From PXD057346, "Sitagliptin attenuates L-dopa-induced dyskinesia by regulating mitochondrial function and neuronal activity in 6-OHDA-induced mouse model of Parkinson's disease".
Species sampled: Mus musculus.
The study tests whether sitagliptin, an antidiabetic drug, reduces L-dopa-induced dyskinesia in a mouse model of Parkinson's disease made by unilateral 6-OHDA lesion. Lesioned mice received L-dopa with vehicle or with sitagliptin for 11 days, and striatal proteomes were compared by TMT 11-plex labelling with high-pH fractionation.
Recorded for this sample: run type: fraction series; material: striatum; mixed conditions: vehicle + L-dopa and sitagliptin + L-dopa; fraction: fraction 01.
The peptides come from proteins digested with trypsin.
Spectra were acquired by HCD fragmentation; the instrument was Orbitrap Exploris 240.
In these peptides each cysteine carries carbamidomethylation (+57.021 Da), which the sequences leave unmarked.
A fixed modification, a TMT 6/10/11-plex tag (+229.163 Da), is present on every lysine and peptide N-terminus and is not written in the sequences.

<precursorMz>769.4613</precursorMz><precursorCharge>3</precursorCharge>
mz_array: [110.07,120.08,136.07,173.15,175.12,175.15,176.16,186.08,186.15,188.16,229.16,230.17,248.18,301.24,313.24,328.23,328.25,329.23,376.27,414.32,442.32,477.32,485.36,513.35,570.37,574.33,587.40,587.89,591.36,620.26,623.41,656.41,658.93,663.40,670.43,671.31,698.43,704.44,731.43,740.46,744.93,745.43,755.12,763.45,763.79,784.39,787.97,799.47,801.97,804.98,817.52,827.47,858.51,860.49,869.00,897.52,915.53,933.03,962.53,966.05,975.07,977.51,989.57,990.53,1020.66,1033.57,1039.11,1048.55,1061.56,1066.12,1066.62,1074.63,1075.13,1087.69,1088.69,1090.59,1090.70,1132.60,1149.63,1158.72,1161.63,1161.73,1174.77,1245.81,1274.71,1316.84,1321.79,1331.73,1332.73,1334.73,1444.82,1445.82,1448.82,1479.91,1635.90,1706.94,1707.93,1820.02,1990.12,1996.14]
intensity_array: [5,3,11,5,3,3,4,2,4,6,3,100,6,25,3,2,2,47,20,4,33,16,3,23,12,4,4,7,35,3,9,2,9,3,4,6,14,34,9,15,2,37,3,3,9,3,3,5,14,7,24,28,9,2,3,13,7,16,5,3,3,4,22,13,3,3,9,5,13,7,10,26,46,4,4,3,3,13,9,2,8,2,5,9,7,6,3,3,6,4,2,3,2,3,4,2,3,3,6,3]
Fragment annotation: {"y1+": 376.27, "y2+": 477.32, "y3+": 591.36, "y4+": 704.44, "y5+": 817.52, "y6+": 1174.77, "y6++": 587.89, "y7+": 1245.81, "y7++": 623.41, "y8+": 1316.84, "y8++": 658.93, "y9+": 1479.91, "y9++": 740.46, "y10++": 804.98, "y11++": 869.00, "y12++": 897.52, "y13++": 933.03, "y14++": 989.57, "b1+": 329.23, "b2+": 442.32, "b3+": 513.35, "b4+": 570.37, "b5+": 698.43, "b6+": 827.47, "b7+": 990.53, "b8+": 1061.56, "b9+": 1132.60, "b10++": 745.43, "b11++": 801.97, "b12++": 858.51, "b13++": 915.53, "b14++": 966.05, "y3-NH3+": 574.33, "y11-NH3++": 860.49, "a1+": 301.24, "a2+": 414.32, "a3+": 485.36, "a5+": 670.43, "a6+": 799.47, "a7+": 962.53, "a8+": 1033.57, "p-H2O+++": 763.45, "p-NH3+++": 763.79, "int(GQ)": 186.08, "immonium Y": 136.07, "tag ion": 230.17}
First choice: VLAGQEYAAKIINTK [firm]
Mods: only the fixed ones | Formula: C97[13C]12H183N22[15N]3O28 | Share of listed intensity explained: 71% | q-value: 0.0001 | Protein: Calcium/calmodulin-dependent protein kinase type II subunit alpha (Camk2a, P11798) | Location: 33-47 | Species: Mus musculus